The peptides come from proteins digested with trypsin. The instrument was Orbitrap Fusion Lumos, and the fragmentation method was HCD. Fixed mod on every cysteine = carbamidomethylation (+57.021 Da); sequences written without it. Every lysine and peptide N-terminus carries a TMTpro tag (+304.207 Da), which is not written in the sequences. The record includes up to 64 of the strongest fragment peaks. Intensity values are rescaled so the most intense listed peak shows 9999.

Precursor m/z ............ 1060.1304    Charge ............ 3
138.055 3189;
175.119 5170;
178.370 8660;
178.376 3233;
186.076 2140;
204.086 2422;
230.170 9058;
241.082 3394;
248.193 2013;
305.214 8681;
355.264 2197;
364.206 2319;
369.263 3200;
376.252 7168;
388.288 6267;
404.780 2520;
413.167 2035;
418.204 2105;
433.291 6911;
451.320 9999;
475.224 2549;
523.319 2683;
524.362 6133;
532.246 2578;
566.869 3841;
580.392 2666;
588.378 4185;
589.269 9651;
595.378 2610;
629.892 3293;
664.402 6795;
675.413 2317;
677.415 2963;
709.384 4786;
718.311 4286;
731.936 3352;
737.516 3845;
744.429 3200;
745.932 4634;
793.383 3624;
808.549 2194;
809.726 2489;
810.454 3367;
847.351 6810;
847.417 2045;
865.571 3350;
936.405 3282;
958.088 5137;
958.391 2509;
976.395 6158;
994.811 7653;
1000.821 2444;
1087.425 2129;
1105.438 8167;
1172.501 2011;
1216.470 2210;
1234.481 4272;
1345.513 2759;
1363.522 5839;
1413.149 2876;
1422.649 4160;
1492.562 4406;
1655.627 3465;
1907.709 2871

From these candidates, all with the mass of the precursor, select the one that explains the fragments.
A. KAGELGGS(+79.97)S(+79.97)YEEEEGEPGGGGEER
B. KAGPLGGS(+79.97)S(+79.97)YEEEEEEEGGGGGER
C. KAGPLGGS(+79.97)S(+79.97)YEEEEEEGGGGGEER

B, i.e. KAGPLGGS(+79.97)S(+79.97)YEEEEEEEGGGGGER.

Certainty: 98%
Fragment assignments: 589.269 y7 | 305.214 intact tag | 1105.438 y11 | 433.291 b3 2+ | 847.351 y9 | 976.395 y10 | 1363.522 y13 | 175.119 y1 | 1492.562 y14 | 718.311 y8 | 1234.481 y12 | 737.516 b1 | 566.869 b6 2+ | 1655.627 y15 | 865.571 b3 | 629.892 b8-H3PO4 2+ | 369.263 b1 2+ | 1345.513 y13-H2O | 595.378 b7 2+ | 532.246 y6 | 475.224 y5 | 404.780 b2 2+ | 958.391 y10-H2O | 1216.470 y12-H2O | 808.549 b2 | 1087.425 y11-H2O | 418.204 y4